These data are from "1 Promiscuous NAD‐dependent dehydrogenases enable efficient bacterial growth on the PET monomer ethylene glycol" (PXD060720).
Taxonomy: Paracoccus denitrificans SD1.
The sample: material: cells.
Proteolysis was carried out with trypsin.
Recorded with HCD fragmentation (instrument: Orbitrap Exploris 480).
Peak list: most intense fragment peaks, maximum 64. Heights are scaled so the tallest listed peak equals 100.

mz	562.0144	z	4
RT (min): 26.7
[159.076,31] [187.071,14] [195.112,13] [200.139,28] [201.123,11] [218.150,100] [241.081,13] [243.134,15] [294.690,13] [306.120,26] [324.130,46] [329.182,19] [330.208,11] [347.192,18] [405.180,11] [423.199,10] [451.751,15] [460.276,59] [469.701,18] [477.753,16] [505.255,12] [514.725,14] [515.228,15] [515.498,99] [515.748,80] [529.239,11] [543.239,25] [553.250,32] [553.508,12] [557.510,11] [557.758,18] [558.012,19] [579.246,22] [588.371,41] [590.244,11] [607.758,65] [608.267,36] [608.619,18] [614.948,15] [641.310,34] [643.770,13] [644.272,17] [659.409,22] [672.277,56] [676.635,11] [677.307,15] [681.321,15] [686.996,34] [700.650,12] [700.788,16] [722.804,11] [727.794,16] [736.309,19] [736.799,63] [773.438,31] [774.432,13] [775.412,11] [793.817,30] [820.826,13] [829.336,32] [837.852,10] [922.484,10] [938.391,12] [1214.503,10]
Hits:
* GEHVDRDEFEEENAKIEAK | 99%
Calculated monoisotopic mass: 2244.0295 Da; Precursor mass error: -0.4 ppm; Matched intensity: 72%; Bond coverage: 14 of 18; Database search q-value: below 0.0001; From protein: DNA-directed RNA polymerase subunit beta' (rpoC, A1B017); Protein positions: 1272-1290; Protein's organism: Paracoccus denitrificans; Measured neutral mass: 2244.028 Da
Peak labels:
159.08 a_2
187.07 b_2
200.14 y_2-H2O
201.12 y_2-NH3
218.15 y_2
243.13 IE internal
294.69 y_5²⁺
306.12 b_3-H2O
324.13 b_3
329.18 y_3-H2O
330.21 y_6²⁺
347.19 y_3
405.18 b_7²⁺
423.20 b_4
451.75 y_8²⁺
460.28 y_4
469.70 b_8²⁺
515.50 y_17⁴⁺
515.75 y_17⁴⁺ isotope
543.24 b_9²⁺
557.51 prec-H2O⁴⁺
557.76 prec-NH3⁴⁺
558.01 prec-NH3⁴⁺ isotope
588.37 y_5
607.76 b_10²⁺
641.31 y_16³⁺
659.41 y_6
672.28 b_11²⁺
676.64 b_17³⁺
687.00 y_17³⁺
727.79 b_12-H2O²⁺
736.80 b_12²⁺
793.82 b_13²⁺
820.83 b_14-NH3²⁺
829.34 b_14²⁺
938.39 b_8
1214.50 b_10